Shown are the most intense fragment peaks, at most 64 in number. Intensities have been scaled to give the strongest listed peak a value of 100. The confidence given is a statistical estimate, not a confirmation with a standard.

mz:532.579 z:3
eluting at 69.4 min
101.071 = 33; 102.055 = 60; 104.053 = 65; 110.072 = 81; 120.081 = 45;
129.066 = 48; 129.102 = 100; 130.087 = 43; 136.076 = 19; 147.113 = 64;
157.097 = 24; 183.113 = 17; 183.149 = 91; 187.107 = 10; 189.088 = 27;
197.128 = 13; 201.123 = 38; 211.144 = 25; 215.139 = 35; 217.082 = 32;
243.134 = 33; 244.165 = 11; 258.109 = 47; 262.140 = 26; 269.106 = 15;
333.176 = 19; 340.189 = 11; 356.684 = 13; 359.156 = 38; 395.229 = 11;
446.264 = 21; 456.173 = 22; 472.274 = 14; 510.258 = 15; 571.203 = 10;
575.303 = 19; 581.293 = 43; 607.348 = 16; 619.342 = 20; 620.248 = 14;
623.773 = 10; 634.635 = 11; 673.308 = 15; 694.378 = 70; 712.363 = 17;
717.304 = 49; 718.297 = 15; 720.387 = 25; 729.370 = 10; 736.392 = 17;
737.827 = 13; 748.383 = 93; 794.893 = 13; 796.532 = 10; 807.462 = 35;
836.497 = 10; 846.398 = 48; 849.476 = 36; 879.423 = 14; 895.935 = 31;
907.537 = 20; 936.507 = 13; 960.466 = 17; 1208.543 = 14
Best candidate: LRCVFEMPNEN[Deamidated]DK
Chance of being right: 55%
Not ruled out: LRCVFEMPN[Deamidated]ENDK [40%]
Species: Mus musculus
Observed mass: 1594.715 Da
Ion assignments, taking the likeliest candidate:
imm E: 102.06
imm M: 104.05
imm F: 120.08
y(1)-H2O: 129.10
y(1)-NH3: 130.09
y(1): 147.11
b(3)++: 187.11
y(3)++: 189.09
y(2): 262.14
y(6)++: 359.16
PNEN[Deamidated] internal: 456.17
b(4): 472.27
PNEN[Deamidated]D internal: 571.20
b(5): 619.34
y(5): 620.25
y(6): 717.30
a(6): 720.39
b(6): 748.38
b(7): 879.42

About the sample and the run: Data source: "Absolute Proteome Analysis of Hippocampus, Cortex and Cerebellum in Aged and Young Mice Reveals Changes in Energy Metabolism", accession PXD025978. Species of origin: Mus musculus. Experimental condition: strain: C57BL/10J; extract: SDS lysate, MED FASP LysC and trypsin digest. Digestion: trypsin. Instrument = Q Exactive HF; fragmentation = HCD.